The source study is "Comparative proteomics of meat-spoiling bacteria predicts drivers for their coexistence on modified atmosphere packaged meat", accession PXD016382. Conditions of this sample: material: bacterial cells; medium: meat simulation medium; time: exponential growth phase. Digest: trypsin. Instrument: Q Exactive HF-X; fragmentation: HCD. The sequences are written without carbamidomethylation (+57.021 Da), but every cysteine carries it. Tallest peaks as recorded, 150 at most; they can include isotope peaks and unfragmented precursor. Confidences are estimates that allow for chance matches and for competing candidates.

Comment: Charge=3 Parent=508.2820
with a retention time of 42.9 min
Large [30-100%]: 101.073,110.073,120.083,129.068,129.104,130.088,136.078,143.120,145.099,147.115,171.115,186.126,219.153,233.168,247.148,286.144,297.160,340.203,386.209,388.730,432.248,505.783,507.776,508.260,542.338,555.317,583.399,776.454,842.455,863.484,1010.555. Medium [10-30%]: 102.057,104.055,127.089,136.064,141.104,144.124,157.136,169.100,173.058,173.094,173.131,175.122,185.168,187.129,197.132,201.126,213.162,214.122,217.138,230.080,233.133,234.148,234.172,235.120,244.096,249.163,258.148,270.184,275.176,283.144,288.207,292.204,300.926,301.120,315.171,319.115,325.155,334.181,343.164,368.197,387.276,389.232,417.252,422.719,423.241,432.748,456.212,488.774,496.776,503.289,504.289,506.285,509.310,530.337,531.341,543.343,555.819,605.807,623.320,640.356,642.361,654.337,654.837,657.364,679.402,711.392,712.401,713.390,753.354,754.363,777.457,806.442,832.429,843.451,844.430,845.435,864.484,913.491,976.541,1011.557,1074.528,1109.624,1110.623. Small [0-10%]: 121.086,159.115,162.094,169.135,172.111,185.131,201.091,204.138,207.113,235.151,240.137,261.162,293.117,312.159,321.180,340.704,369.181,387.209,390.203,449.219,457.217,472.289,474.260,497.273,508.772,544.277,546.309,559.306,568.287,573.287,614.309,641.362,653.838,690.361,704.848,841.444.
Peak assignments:
a2	101.073
imm H	110.073
imm F	120.083
imm F isotope	121.086
b2	129.068
y1-H2O	129.104
y1-NH3	130.088
y1	147.115
GN(+0.98)G internal	230.080
b3	244.096
GIV internal	270.184
PNA internal	283.144
N(+0.98)GI internal	286.144
b4	301.120
VFS internal	334.181
y6++	340.203
y6++ isotope	340.704
GN(+0.98)GI internal	343.164
y7++	388.730
y7++ isotope	389.232
y8-H2O++	423.241
y8++	432.248
y8++ isotope	432.748
y9-H2O++	496.776
y9-H2O++ isotope	497.273
y9++	505.783
y9++ isotope	506.285
y5	542.338
y5 isotope	543.343
y10-H2O++	546.309
y10++	555.317
y10++ isotope	555.819
b13-H2O++	623.320
y6	679.402
y7	776.454
y7 isotope	777.457
b9	844.430
b9 isotope	845.435
y8	863.484
y8 isotope	864.484
y9	1010.555
y9 isotope	1011.557
y10	1109.624
y10 isotope	1110.623
Peptide: AGN(+0.98)GIVFSPHPNALK (prob. 0.98)
Elemental formula: C69H107N19O20; Theoretical neutral mass: 1521.7940 Da; Mass error: +19.8 ppm; Intensity explained: 43%; Bond coverage: 10 of 14; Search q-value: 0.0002; Precursor neutral mass: 1521.824 Da; Order not fixed by the main ion series: A1-G2, P11-L14